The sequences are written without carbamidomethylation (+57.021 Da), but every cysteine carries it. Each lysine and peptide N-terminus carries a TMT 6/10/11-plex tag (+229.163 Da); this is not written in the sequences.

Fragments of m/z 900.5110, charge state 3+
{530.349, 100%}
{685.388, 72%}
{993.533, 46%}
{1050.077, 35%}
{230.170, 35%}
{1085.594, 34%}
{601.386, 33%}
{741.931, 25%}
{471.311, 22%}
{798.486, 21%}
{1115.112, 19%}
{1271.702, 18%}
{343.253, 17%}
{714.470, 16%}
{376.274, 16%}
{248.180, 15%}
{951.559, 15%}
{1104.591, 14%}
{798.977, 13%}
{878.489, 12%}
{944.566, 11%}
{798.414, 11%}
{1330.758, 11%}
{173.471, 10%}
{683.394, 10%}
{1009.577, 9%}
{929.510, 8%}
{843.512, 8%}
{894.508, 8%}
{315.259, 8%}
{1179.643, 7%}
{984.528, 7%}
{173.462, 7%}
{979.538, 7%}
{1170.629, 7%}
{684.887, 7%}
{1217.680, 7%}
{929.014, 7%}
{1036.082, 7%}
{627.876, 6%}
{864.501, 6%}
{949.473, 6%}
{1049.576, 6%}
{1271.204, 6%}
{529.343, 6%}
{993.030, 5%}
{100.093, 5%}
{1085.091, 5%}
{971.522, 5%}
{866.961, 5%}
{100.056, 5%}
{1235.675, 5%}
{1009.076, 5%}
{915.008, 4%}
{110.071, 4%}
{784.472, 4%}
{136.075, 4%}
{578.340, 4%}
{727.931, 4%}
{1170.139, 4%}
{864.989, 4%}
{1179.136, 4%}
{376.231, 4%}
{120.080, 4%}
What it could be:
- IQPDDKVDILCTELAPGK [very strong, 99%]
Mods: only the fixed ones | Formula: C111[13C]12H206N25[15N]3O36S | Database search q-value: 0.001 | Protein match: Aconitate hydratase, mitochondrial (CTHT_0048840, G0SB45) | Protein positions: 702-719 | Organism: Chaetomium thermophilum | Observed mass: 2698.511 Da
Assigned peaks: 376.274 (y1), 530.349 (y3), 601.386 (y4), 714.470 (y5), 843.512 (y6), 944.566 (y7), 1104.591 (y8), 1217.680 (y9), 1330.758 (y10), 951.559 (y13 2+), 1009.076 (y14 2+), 1115.112 (y16 2+), 1179.136 (y17 2+), 343.253 (b1), 471.311 (b2), 683.394 (b4), 798.414 (b5), 578.340 (b6 2+), 627.876 (b7 2+), 685.388 (b8 2+), 741.931 (b9 2+), 878.489 (b11 2+), 929.014 (b12 2+), 993.533 (b13 2+), 1050.077 (b14 2+), 1085.594 (b15 2+), 1170.139 (y17-H2O 2+), 1170.629 (y17-NH3 2+), 984.528 (b13-H2O 2+), 315.259 (a1), 894.508 (prec-H2O 3+), 230.170 (intact tag), 929.510 (b12 2+ isotope), 1009.577 (y14 2+ isotope), 1179.643 (y17 2+ isotope)

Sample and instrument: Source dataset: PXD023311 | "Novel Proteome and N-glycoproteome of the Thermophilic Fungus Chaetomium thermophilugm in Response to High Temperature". Sample source (organism): Thermochaetoides thermophila. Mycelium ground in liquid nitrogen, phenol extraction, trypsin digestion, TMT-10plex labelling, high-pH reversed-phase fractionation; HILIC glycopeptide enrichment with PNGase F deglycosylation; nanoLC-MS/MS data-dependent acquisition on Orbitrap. Sample details: strain: CGMCC 3.17990; material: mycelium; medium: CCM medium; time: 3 days growth; temperature: 30, 50 and 55 °C mixed in one TMT set; fraction: 1. Proteolysis: trypsin. Spectra from Q Exactive Plus, fragmentation method HCD.